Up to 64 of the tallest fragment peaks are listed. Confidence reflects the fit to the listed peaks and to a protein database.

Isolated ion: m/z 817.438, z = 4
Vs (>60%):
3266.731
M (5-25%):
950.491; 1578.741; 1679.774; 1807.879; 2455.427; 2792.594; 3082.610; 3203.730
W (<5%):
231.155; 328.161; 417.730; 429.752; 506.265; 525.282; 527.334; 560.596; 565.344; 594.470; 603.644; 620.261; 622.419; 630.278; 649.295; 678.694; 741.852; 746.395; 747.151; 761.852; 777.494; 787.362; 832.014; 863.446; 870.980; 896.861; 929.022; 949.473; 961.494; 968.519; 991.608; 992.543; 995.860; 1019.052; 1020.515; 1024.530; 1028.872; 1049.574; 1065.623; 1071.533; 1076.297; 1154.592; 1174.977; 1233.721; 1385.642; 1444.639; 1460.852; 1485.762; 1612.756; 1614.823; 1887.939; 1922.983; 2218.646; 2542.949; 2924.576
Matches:
1. ALTGHLEEVVLALLKTPAQFDADELRAAM(+15.99)K	90%
Modified residues: oxidation on M29
Molecular formula: C145H240N38O45S
Bonds covered: 11 of 29
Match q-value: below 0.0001
Precursor neutral mass: 3265.723 Da
Stretches of unproven order: A1-L2, T3-G4, H5-V9, L11-A12, P17-D21, E24-K30
Fragment annotation: y7++ = 417.730, b10++ = 525.282, y15+++ = 560.596, y18+++ = 678.694, y8+ = 949.473, b9+ = 950.491, y9+ = 1020.515, b10+ = 1049.574, y10-CH4SO+ = 1071.533, y14+ = 1578.741, y15+ = 1679.774, y16+ = 1807.879, y26+ = 2924.576, y28+ = 3082.610, precursor+ = 3266.731

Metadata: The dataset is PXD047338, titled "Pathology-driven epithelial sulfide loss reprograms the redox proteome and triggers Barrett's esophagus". The sample was sourced from Homo sapiens. Experimental condition: material: esophageal biopsy. The proteins had been digested by trypsin. The measurements were made on timsTOF Pro 2.